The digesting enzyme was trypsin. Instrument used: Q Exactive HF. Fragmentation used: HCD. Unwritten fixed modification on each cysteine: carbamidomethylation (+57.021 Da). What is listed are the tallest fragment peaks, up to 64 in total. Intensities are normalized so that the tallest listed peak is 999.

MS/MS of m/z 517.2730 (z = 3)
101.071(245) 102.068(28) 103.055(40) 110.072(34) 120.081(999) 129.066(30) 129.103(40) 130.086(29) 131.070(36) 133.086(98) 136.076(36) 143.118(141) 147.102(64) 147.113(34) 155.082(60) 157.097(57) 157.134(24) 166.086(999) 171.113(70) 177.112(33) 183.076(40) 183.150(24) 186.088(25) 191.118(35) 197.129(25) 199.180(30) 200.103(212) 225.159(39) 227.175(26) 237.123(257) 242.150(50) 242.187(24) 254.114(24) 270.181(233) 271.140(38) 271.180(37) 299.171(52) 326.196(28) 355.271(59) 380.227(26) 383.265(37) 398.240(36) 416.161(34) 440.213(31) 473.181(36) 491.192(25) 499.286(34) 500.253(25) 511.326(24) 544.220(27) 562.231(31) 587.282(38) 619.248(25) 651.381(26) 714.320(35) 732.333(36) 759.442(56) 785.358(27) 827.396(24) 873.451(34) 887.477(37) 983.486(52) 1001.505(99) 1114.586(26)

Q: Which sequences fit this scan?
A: VGIIGAGTM(+15.99)GAGIAQAF
Certainty: 99%

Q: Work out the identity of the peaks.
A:
101.07 → Imm-Q
120.08 → Imm-F
129.07 → int. GA
129.10 → a2
143.12 → int. GI-CO
157.10 → b2
166.09 → y1
171.11 → int. GI
186.09 → int. GAG
199.18 → int. II-CO
200.10 → int. AQ
227.18 → int. II
237.12 → y2
242.15 → int. IGA
242.19 → a3
270.18 → b3
271.14 → int. AQA
299.17 → int. IGAG
355.27 → a4
383.27 → b4
511.33 → b6
651.38 → b8-H2O
873.45 → b10
1001.51 → b12
1114.59 → b13

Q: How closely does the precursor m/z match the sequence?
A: The mass error is +0.1 ppm, as the calculated m/z is 517.2729.